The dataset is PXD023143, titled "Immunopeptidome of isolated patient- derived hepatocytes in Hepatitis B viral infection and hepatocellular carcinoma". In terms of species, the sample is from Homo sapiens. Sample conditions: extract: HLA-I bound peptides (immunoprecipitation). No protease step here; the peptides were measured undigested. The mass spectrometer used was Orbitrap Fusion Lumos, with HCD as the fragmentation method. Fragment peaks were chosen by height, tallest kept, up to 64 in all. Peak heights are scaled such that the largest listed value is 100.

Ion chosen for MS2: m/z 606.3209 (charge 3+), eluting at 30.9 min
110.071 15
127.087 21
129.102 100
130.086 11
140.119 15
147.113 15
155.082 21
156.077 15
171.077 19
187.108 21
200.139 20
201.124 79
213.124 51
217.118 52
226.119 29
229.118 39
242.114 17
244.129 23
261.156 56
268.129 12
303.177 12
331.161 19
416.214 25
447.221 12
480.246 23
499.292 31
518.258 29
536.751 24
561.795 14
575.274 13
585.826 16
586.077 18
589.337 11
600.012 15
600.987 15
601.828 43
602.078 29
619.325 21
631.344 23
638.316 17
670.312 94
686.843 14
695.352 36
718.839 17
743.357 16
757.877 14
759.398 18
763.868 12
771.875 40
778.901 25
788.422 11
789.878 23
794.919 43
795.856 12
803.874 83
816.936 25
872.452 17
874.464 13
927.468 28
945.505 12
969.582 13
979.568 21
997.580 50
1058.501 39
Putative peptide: DIAKANGTTADKIAADNK - very strong
Elemental formula: C75H129N23O29; Mass error: +4.5 ppm; Cleavages seen: 11 of 17; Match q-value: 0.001; Protein match: Immunoglobulin G-binding protein A (spa, P38507); Taxon: Staphylococcus aureus; Precursor neutral mass: 1815.941 Da; Residues the ladder does not order: D1-I2, N6-T9, D11-K12, A15-D16
Annotated peaks:
147.11  y1 +K
261.16  y2 +N
447.22  y4 +AD
518.26  y5 +A
631.34  y6 +I
874.46  y8 +DK
945.51  y9 +A
695.35  y14^2+
759.40  y15^2+ +K
794.92  y16^2+ +A
229.12  b2 +DI
499.29  b5 +AKA
872.45  b9
778.90  b16^2+
129.10  y1-H2O
130.09  y1-NH3
244.13  y2-NH3
686.84  y14-NH3^2+
201.12  a2
331.16  internal-GTTA
416.21  internal-TADK